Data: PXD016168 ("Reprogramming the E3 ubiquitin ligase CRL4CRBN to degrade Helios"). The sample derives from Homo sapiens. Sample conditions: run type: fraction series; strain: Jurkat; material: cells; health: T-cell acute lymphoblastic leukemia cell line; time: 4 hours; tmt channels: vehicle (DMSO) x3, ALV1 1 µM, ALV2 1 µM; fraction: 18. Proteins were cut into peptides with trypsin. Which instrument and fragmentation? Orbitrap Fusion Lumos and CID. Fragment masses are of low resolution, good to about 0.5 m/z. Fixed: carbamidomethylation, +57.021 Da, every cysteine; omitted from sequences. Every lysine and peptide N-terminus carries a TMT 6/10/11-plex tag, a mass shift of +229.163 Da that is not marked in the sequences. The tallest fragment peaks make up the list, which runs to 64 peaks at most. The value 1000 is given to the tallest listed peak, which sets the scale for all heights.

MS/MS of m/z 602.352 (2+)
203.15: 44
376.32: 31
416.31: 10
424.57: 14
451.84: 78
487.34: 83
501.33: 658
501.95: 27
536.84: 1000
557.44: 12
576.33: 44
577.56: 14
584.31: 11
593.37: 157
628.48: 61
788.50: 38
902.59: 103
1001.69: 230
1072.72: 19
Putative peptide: LTLACGGVAL
Confidence in the match: very high
Could also be: none close
Formula: C50[13C]4H95N12[15N]O15S
Backbone bonds with an ion: 6 of 9
Protein: T-complex protein 1 subunit zeta (CCT6A, P40227)
Residues: 324-333
Protein's organism: Homo sapiens
Specificity: one end was not made by the enzyme
Peak annotations: y2 at 203.15, b3 at 557.44, y6 at 576.33, precursor-H2O²⁺ at 593.37, b4 at 628.48, b5 at 788.50, b7 at 902.59, b8 at 1001.69, b9 at 1072.72